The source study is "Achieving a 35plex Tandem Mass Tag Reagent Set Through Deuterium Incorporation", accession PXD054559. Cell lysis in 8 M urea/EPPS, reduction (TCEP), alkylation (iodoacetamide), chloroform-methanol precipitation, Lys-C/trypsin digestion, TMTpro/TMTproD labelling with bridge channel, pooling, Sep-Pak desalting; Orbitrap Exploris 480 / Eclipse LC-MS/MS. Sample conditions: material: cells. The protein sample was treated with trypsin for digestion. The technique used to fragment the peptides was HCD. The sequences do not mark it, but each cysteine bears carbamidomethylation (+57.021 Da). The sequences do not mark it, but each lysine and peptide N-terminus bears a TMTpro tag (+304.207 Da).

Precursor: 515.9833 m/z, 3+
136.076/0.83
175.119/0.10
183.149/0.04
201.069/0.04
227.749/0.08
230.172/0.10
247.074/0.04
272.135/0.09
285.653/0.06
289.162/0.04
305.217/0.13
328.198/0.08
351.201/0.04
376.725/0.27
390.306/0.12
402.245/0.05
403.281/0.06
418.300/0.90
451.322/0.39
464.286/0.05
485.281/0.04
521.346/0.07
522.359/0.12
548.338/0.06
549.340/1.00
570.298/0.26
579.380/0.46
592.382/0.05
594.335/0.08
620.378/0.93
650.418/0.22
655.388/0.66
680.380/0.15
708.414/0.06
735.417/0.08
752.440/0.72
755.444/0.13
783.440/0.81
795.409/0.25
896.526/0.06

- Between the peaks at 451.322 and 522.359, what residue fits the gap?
  The gap is 71.037, which matches alanine (A), residue mass 71.037.

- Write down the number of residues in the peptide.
  Number of residues: 9.

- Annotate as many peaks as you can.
  - y1, 451.322
- y2, 522.359
- y3, 579.380
- y4, 650.418
- b1, 418.300
- b2, 549.340
- b3, 620.378
- b4, 783.440
- b5, 896.526
- a1, 390.306
- a2, 521.346
- a3, 592.382
- a4, 755.444
- imm(Y), 136.076
- whole tag, 305.217

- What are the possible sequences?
  1) LMAYLAGAK (prob. 99%)

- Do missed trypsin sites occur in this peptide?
  No missed sites.

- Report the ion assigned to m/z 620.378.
  m/z 620.378 corresponds to b3, i.e. the first 3 residues (LMA), charge 1+.

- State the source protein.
  PAX-interacting protein 1 (PAXIP1, Q6ZW49), residues 726 to 734.